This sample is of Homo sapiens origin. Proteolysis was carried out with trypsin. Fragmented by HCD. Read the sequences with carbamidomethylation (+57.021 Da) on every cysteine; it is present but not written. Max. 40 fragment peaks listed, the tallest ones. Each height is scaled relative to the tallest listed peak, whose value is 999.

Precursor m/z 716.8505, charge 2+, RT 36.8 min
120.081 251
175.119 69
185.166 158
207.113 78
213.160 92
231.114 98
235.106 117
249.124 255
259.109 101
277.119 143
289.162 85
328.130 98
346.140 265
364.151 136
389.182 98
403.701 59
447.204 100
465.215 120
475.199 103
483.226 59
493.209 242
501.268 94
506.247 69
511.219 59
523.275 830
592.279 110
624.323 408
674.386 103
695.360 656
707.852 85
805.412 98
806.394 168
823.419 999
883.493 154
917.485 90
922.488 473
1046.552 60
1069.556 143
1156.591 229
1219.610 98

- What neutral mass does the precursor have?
  The neutral mass is 1431.686 Da, from (m/z − 1.00728) × 2.

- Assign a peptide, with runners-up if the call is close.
  * EFSFVQATPHNR [99%]

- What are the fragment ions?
  120.081 -> immonium F, 175.119 -> y1+, 207.113 -> internal-FS-CO, 235.106 -> internal-FS, 249.124 -> a2+, 259.109 -> b2-H2O+, 277.119 -> b2+, 289.162 -> y2+, 346.140 -> b3-H2O+, 364.151 -> b3+, 403.701 -> y7-NH3++, 483.226 -> a4+, 493.209 -> b4-H2O+, 506.247 -> y4-NH3+, 511.219 -> b4+, 523.275 -> y4+, 592.279 -> b5-H2O+, 624.323 -> y5+, 695.360 -> y6+, 707.852 -> p-H2O++, 805.412 -> y7-H2O+, 806.394 -> y7-NH3+, 823.419 -> y7+, 922.488 -> y8+, 1069.556 -> y9+, 1156.591 -> y10+